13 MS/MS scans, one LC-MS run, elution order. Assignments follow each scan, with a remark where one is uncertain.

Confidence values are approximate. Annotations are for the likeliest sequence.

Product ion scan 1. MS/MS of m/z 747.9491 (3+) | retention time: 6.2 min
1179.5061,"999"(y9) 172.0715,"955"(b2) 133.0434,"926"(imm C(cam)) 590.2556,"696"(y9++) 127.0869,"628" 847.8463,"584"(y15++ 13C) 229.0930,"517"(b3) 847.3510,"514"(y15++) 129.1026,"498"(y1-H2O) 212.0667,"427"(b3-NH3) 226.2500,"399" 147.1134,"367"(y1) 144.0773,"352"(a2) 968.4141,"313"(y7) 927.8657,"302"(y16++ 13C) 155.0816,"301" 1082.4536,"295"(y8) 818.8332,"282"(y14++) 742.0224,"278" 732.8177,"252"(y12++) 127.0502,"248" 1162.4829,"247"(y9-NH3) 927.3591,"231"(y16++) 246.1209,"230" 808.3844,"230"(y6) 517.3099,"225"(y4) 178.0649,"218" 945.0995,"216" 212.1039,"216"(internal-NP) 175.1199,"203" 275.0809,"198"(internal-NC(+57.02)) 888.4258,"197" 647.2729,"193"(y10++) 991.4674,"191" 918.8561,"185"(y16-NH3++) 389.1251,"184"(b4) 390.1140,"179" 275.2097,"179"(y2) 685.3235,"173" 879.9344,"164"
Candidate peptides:
* NGGC(+57.02)C(+57.02)GGN(+0.98)GNNPNC(+57.02)C(+57.02)MNQKK (prob. 90%)
Intensity explained: 74%
Backbone bonds with an ion: 14 of 19
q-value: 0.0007
Residues whose order the peaks leave open: N1-G2, G7-N8, G9-N10, C15-M16, N17-Q18

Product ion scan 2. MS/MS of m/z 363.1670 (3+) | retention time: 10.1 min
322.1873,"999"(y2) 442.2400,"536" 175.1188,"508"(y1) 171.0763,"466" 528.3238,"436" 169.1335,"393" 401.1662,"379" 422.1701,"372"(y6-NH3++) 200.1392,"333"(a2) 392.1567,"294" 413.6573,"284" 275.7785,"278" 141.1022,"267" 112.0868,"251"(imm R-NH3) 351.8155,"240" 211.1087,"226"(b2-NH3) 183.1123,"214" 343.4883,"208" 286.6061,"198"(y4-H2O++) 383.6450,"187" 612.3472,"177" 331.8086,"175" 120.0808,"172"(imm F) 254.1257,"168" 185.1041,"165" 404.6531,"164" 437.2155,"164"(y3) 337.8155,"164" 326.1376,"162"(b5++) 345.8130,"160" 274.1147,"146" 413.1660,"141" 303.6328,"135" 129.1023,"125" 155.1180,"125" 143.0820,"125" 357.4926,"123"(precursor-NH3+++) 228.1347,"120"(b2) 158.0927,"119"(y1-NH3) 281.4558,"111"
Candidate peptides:
* NLNREDFR plus an aluminium ion in place of three protons (+23.958 Da), site not determined (prob. 90%)

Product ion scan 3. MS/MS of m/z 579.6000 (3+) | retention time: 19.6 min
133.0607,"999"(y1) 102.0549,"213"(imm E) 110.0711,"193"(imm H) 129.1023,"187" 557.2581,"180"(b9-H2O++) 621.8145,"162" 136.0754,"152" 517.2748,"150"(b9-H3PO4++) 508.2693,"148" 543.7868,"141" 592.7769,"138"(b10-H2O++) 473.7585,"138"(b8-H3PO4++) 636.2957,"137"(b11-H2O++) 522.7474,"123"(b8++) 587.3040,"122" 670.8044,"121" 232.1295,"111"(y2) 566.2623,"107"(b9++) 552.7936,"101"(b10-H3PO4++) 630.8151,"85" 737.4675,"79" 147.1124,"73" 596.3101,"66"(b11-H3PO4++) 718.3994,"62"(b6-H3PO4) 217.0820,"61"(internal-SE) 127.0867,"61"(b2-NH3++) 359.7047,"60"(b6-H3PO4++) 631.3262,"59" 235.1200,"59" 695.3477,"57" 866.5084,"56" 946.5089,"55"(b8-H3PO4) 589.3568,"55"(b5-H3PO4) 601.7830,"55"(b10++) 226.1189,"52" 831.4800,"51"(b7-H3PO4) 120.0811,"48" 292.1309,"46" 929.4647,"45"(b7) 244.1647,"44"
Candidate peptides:
* IRIS(+79.97)HELDSASSEVN (prob. 90%)
Intensity explained: 65%
Backbone bonds with an ion: 6 of 14
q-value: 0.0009
Residues whose order the peaks leave open: I1-L7, S11-E13

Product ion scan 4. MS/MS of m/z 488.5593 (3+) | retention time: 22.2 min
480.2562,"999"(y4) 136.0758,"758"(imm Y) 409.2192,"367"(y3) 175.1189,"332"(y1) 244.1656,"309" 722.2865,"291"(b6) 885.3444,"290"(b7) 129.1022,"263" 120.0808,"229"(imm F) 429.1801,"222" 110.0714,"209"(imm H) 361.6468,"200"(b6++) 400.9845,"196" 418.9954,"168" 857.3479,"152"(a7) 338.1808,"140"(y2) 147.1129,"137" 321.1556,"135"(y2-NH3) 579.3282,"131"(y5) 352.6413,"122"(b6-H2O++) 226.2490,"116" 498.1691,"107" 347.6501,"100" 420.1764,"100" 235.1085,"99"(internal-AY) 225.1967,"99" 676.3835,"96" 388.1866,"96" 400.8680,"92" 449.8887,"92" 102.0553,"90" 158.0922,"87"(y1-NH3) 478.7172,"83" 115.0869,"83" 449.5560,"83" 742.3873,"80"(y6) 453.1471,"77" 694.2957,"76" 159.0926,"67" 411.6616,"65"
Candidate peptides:
* DFGHIQYVAAYR, carrying an aluminium ion in place of three protons (+23.958 Da) at an undetermined site (prob. 90%)

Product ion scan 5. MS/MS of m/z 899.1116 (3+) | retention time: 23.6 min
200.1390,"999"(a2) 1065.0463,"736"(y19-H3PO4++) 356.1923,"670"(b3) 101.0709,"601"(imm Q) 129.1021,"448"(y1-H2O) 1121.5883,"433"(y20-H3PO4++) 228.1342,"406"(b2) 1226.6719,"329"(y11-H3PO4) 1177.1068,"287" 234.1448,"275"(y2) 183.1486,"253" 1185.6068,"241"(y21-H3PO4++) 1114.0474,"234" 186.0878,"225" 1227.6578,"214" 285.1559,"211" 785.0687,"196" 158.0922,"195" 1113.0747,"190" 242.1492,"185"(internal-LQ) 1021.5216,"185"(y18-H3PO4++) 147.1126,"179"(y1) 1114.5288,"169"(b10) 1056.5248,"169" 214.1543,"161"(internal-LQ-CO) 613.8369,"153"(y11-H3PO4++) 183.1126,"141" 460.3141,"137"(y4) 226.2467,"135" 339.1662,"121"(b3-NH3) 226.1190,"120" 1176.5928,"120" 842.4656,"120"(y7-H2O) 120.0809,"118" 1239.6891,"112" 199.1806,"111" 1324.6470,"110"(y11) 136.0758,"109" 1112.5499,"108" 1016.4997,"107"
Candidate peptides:
* NLQISNEDLSKEPSIS(+79.97)REDLISK (prob. 45%)
* NLQISNEDLSKEPS(+79.97)ISREDLISK (prob. 40%)
The doubt is over which residue is modified.

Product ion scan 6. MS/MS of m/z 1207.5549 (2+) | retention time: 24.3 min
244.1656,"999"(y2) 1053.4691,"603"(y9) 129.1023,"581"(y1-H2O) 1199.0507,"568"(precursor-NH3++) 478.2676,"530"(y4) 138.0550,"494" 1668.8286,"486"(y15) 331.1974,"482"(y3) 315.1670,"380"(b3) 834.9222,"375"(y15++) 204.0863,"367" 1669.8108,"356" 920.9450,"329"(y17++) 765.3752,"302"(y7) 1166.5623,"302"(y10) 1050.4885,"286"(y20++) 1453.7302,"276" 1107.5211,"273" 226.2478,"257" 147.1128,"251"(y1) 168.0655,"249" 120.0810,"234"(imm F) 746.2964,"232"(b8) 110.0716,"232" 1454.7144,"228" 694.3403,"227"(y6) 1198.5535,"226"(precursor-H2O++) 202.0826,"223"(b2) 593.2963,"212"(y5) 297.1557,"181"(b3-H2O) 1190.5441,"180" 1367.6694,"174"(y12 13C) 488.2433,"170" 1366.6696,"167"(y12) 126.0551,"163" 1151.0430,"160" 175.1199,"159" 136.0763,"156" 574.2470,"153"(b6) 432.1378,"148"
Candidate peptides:
* NSLSGDGN(+0.98)SKSSLIC(+57.02)QATDFSPK (prob. 99%)
Intensity explained: 69%
Backbone bonds with an ion: 14 of 22
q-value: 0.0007
Residues whose order the peaks leave open: N1-S2, S4-D6, G7-N8, S9-S11, S12-L13, C15-Q16

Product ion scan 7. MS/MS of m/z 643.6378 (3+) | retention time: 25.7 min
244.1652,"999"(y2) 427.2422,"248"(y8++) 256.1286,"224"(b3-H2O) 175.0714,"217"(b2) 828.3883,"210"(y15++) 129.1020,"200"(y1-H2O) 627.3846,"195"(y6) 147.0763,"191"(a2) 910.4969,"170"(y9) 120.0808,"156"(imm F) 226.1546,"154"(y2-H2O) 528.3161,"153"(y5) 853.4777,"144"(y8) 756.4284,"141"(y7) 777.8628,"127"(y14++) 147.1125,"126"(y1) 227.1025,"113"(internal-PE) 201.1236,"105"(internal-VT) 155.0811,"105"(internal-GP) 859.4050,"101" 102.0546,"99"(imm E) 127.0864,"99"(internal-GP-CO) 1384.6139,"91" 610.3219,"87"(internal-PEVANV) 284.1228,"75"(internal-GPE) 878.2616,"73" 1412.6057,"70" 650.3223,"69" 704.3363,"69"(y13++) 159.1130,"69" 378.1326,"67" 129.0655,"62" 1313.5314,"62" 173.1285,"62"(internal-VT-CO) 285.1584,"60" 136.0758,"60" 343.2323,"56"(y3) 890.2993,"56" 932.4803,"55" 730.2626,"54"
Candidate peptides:
* SSVTFDC(+57.02)SLGPEVANVPK plus a sodium ion in place of a proton (+21.982 Da), site not determined (prob. 90%)

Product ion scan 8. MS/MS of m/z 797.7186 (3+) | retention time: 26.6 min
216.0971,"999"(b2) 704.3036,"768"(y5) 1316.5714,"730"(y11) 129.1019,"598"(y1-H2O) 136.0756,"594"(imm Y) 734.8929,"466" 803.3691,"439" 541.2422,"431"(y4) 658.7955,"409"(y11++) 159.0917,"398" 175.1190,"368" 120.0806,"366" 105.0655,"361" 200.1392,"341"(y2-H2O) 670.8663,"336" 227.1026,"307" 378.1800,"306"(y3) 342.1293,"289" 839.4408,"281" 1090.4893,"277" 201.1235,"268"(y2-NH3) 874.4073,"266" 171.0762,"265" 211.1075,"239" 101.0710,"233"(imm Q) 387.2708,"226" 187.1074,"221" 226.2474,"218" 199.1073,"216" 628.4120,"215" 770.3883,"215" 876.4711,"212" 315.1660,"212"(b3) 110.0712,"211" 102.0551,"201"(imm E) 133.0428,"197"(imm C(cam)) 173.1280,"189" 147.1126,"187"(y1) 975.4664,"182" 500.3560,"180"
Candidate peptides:
* SQVSLSVSSVTLEDT(-18.01)ATYYC(+57.02)AK (prob. 10%)
* SQVSLSVSSVTLEDTAT(-18.01)YYC(+57.02)AK (prob. 10%)
* SQVSLSVSSVTLE(-18.01)DTATYYC(+57.02)AK (prob. 5%)
* SQVSLSVSSVTLED(-18.01)TATYYC(+57.02)AK (prob. 5%)
The doubt is over which residue is modified.

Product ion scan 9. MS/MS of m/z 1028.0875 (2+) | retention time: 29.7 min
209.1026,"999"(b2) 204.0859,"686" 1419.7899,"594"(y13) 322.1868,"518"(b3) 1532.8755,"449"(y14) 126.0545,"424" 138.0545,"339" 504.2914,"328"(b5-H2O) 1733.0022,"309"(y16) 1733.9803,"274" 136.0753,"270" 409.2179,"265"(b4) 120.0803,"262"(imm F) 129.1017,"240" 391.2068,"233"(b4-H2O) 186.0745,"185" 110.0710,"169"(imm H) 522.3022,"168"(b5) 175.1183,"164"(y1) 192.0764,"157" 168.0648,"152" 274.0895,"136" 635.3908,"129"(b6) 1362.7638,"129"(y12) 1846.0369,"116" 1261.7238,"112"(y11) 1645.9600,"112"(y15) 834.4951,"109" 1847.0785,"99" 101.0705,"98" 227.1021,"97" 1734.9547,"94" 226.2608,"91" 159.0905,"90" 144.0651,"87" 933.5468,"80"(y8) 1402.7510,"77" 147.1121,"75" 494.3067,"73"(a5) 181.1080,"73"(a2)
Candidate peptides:
* AHISILGTNTLVFSVVINR selected as M+1 (prob. 99%)
Intensity explained: 57%
Backbone bonds with an ion: 9 of 18
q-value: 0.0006
Residues whose order the peaks leave open: A1-H2, N9-L11, V12-N18

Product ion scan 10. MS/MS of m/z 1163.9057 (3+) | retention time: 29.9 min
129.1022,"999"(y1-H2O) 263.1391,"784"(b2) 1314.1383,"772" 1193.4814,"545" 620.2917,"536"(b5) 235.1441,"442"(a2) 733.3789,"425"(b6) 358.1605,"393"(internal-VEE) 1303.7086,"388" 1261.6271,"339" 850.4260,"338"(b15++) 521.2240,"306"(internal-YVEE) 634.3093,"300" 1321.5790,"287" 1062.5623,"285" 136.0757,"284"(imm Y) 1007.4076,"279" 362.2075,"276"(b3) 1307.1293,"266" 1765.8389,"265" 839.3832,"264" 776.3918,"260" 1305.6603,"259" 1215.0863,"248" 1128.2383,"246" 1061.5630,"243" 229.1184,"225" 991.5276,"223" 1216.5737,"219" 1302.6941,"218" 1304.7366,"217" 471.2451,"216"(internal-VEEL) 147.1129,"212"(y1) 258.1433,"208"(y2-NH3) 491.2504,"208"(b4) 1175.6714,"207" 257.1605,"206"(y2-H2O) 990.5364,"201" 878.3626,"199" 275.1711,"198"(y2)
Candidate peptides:
* VYVEELKPTPEGDLEILLQKW(+15.99)ENDEC(+57.02)AQK (prob. 30%)

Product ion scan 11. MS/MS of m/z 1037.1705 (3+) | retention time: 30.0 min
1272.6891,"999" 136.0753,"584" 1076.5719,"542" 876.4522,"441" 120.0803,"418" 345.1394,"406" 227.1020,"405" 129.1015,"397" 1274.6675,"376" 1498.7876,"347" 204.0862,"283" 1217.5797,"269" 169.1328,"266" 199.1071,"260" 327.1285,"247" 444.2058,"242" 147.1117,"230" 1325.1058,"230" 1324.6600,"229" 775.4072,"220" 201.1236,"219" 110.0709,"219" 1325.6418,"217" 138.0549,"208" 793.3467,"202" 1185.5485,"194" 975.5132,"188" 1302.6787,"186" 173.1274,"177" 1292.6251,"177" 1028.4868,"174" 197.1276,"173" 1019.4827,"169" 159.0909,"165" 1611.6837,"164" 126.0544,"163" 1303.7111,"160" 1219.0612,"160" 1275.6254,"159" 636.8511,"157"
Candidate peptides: none found

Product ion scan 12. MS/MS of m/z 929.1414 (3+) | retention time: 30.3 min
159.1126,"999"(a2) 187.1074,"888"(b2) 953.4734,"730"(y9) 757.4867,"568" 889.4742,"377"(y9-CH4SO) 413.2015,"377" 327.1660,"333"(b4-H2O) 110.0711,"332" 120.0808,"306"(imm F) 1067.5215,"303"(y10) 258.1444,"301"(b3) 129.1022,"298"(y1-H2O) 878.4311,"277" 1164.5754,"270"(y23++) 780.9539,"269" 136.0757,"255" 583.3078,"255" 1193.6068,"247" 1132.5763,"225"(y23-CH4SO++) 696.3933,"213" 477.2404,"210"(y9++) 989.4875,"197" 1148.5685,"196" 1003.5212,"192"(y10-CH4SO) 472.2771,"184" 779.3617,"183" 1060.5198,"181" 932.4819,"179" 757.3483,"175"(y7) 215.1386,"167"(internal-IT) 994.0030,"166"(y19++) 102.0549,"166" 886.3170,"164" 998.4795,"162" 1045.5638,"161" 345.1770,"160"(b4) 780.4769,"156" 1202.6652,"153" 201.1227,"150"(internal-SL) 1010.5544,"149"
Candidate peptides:
* SVASLGGNIITASPISDLNPVFM(+15.99)ASGTK, carrying a sodium ion in place of a proton (+21.982 Da) at an undetermined site (prob. 40%)

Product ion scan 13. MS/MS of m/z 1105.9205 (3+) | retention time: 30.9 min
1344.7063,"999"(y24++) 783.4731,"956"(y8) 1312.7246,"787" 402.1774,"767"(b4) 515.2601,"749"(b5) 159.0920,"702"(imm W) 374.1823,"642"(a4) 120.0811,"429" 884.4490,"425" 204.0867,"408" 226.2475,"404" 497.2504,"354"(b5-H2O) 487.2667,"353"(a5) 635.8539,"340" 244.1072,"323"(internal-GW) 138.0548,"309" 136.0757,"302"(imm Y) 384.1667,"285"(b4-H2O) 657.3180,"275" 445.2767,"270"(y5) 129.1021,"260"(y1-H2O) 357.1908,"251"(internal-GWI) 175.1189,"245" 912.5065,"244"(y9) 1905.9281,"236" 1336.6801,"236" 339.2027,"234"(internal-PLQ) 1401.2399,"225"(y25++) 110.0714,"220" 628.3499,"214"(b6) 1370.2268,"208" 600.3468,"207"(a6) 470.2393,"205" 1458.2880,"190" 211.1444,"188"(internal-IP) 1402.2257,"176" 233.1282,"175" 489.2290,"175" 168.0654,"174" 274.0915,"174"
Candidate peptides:
* SAGWIIPM(+15.99)GILRPYLSW(+15.99)TESLEPLQGAVAK (prob. 10%)
* SAGWIIPM(+15.99)GILRP(+15.99)YLSWTESLEPLQGAVAK (prob. 10%)
* SAGWIIP(+15.99)M(+15.99)GILRPYLSWTESLEPLQGAVAK (prob. 10%)
The doubt is over which residue is modified.

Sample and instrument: Enzyme used for proteolysis: trypsin. What were the spectra measured on? Orbitrap Exploris 480.